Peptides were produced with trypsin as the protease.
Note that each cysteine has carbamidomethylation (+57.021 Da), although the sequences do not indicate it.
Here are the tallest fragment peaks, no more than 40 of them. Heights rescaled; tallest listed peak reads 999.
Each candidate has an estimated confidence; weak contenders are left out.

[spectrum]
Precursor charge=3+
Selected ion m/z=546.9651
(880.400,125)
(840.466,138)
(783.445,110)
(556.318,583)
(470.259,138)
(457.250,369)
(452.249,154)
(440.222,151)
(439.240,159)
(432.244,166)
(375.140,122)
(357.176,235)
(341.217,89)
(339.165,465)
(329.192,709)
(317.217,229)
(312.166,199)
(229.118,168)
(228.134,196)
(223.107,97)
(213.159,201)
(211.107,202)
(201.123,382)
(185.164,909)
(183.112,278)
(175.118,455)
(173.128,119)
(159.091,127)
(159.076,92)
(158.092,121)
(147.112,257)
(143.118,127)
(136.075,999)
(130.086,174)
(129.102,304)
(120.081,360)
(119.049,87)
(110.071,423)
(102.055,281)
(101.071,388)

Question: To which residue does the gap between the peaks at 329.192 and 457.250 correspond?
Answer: Observed 128.058, residue mass 128.059, matched to glutamine (Q).

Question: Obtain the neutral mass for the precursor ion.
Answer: That works out to 1637.873 Da: (m/z − 1.00728) × 3.

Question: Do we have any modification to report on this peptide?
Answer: No, none to report.

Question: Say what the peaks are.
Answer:
175.12	y1 +R
329.19	y3 +PG
457.25	y4 +Q
556.32	y5 +V
783.45	y8 +GGL
840.47	y9 +G
229.12	b2 +EV
357.18	b3 +Q
470.26	b4 +L
158.09	y1-NH3
312.17	y3-NH3
439.24	y4-H2O
440.22	y4-NH3
211.11	b2-H2O
339.17	b3-H2O
452.25	b4-H2O
102.06	a1
201.12	a2
159.08	int. TG
185.16	int. LV-CO
213.16	int. LV
228.13	int. VQ
341.22	int. VQL
101.07	immonium Q

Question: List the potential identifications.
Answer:
1) EVQLVETGGGLVQPGR (prob. 99%)

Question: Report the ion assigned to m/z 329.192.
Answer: The annotation at m/z 329.192 is y3, which stands for the last 3 residues (PGR), charge 1+.